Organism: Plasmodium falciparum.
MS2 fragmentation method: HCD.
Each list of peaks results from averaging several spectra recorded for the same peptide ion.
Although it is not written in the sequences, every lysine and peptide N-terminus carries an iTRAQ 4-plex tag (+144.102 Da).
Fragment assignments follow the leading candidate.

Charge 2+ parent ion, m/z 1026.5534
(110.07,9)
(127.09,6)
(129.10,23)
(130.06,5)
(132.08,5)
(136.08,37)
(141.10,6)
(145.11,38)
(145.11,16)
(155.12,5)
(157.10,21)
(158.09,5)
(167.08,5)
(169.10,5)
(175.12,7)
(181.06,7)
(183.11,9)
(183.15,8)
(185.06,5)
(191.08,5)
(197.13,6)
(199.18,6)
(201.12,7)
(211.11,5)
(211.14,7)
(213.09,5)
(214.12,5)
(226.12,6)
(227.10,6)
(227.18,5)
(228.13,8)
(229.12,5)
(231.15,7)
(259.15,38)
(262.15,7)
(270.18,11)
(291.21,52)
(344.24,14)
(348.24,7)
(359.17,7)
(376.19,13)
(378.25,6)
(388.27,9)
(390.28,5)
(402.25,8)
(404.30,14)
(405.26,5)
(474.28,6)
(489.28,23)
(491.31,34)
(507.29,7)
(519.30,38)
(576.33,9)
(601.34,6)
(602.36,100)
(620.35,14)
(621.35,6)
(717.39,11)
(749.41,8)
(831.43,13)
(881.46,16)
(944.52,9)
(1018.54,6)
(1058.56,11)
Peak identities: {"175.12": "y1", "262.15": "y2", "376.19": "y3", "489.28": "y4", "602.36": "y5", "717.39": "y6", "831.43": "y7", "944.52": "y8", "1058.56": "y9", "259.15": "b1", "519.30": "b3", "620.35": "b4", "881.46": "b6", "158.09": "y1-17", "359.17": "y3-17", "749.41": "b5-18", "231.15": "a1", "344.24": "a2", "491.31": "a3", "199.18": "internal IL-28", "201.12": "internal DI-28", "227.18": "internal IL", "228.13": "internal NL", "229.12": "internal DI", "145.11": "tag ion", "621.35": "b4 13C"}
Rank 1: NIFTFNLNLNDILNSR [secure, 99%]
Molecular formula: C89[13C]3H146N25[15N]O27
Theoretical neutral mass: 2051.0922 Da
Protein match: Merozoite surface protein 1 (MSP1, Q8I0U8)
Location: 1365-1380
Order not fixed by the main ion series: I2-F3, F5-N6